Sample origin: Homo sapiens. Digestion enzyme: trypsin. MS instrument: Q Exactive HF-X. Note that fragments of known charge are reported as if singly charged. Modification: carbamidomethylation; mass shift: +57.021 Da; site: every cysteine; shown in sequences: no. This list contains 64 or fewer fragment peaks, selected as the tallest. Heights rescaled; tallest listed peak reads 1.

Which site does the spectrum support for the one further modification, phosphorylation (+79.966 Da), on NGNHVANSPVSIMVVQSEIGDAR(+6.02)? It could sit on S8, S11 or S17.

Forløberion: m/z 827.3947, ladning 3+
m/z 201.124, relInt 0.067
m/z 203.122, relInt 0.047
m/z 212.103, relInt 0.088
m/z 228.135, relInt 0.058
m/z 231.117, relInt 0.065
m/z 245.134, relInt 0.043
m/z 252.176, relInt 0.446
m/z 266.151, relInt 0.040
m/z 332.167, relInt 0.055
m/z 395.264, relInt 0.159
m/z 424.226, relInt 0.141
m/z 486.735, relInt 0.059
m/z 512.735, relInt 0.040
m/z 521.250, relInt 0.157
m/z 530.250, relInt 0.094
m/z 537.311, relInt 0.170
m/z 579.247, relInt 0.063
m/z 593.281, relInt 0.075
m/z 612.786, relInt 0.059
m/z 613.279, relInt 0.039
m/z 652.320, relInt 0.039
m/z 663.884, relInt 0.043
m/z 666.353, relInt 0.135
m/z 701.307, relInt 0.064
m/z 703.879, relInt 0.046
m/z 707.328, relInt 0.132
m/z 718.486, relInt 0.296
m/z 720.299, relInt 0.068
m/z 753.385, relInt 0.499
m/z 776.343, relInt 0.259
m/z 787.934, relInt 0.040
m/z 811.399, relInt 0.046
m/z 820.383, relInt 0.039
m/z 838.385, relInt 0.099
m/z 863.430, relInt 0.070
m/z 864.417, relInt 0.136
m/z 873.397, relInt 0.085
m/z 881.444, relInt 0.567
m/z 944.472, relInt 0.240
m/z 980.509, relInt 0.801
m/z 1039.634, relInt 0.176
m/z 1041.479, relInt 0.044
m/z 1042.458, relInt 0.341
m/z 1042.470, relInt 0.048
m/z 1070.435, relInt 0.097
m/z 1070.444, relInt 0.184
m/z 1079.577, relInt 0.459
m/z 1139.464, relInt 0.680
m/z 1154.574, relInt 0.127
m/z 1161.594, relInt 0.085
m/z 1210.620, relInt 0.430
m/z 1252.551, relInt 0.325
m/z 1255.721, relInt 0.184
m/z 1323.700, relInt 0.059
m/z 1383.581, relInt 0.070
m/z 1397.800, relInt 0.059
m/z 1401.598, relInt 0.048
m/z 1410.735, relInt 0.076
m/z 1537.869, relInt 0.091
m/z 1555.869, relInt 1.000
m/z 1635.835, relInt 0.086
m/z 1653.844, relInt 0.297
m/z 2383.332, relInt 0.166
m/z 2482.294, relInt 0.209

S8 is the site: NGNHVANS(+79.97)PVSIMVVQSEIGDAR(+6.02). S8 accounts for b10 at 1070.444 and y13 at 1410.735, which S11 cannot do. y7 at 753.385, y8 at 881.444 and y10 at 1079.577 can be matched with the modification on S8, but not with it on S17.

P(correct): 0.99
Identified fragments: [(201.124, "internal-SI"), (203.122, "internal-MV-CO"), (228.135, "internal-VQ"), (231.117, "internal-MV"), (245.134, "internal-IM"), (252.176, "y2"), (332.167, "internal-SIM"), (424.226, "y4"), (486.735, "b10-H3PO4++"), (530.250, "b11-H3PO4++"), (537.311, "y5"), (579.247, "b11++"), (593.281, "b6"), (652.320, "b13-H3PO4++"), (666.353, "y6"), (701.307, "b13++"), (707.328, "b7"), (753.385, "y7"), (776.343, "b8-H3PO4"), (863.430, "y8-H2O"), (873.397, "b9-H3PO4"), (881.444, "y8"), (980.509, "y9"), (1070.444, "b10"), (1079.577, "y10"), (1139.464, "b11-H2O"), (1210.620, "y11"), (1252.551, "b12-H2O"), (1323.700, "y12"), (1383.581, "b13-H2O"), (1401.598, "b13"), (1410.735, "y13")]